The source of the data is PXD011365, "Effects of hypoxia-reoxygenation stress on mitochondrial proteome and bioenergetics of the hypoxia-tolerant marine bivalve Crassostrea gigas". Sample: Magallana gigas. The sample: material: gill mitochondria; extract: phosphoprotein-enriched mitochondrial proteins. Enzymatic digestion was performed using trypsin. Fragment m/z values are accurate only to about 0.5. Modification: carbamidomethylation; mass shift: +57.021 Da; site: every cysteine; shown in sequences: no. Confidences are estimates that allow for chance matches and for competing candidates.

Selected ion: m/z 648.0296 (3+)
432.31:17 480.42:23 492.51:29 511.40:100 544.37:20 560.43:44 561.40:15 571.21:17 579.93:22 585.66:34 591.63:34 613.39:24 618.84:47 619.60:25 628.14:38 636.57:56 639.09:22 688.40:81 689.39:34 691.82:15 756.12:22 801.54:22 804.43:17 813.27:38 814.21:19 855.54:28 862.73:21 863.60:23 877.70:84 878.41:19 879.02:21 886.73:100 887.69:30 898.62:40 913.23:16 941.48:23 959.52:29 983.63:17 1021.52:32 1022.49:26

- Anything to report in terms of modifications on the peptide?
  None.

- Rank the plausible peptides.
  VAFGKPLAAQGTIQQDVAK
Conf.: 99%
Close rivals: none close

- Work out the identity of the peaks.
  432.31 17 y4
480.42 23 y9²⁺
492.51 29 b10²⁺
511.40 100 unknown
544.37 20 y10²⁺
560.43 44 y5
561.40 15 y5+i
571.21 17 unknown
579.93 22 y11²⁺
585.66 34 unknown
591.63 34 y17³⁺
613.39 24 unknown
618.84 47 unknown
619.60 25 unknown
628.14 38 b13²⁺
636.57 56 unknown
639.09 22 unknown
688.40 81 y6
689.39 34 y6+i
691.82 15 b14²⁺
756.12 22 b15²⁺
801.54 22 y7
804.43 17 unknown
813.27 38 y16²⁺ or b16²⁺
814.21 19 unknown
855.54 28 b9
862.73 21 unknown
863.60 23 unknown
877.70 84 unknown
878.41 19 unknown
879.02 21 unknown
886.73 100 y17²⁺
887.69 30 unknown
898.62 40 b18²⁺
913.23 16 y18-H2O²⁺
941.48 23 unknown
959.52 29 y9
983.63 17 b10
1021.52 32 unknown
1022.49 26 unknown

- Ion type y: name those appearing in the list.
  y4, y5, y6, y7, y9, y10, y11 and y17.